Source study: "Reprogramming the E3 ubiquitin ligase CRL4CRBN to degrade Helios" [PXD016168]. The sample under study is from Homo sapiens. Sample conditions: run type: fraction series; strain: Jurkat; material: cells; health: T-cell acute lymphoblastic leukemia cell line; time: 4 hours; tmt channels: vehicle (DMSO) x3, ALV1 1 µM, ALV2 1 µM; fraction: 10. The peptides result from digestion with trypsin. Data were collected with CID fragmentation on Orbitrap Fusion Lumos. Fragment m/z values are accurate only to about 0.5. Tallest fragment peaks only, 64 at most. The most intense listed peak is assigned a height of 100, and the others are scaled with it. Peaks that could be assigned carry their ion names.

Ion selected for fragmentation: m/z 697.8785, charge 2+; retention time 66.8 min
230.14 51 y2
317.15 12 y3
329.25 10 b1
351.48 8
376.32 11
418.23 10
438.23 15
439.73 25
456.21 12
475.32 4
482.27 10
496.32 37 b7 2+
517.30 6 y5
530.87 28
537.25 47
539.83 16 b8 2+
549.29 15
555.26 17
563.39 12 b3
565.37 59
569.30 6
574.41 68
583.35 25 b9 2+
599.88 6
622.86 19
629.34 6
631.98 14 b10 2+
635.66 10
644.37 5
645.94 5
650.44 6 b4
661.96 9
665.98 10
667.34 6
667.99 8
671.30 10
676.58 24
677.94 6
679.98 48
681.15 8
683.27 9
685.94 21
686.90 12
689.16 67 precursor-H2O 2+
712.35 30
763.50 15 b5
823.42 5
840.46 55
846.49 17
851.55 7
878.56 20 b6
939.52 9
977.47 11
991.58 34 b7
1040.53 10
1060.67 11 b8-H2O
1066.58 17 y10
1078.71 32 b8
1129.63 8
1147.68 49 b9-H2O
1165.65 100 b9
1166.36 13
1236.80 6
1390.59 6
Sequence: [+229.1629]-VPHSLDLSSPN (confident, 99%)
Modified residues: a TMT 6/10/11-plex tag on the N-terminus | Elemental formula: C58[13C]4H100N15[15N]O20 | Calculated monoisotopic mass: 1393.7404 Da | Precursor error: +1.4 ppm | Intensity explained: 42% | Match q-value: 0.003 | Precursor neutral mass: 1393.742 Da | Termini: one end was not made by the enzyme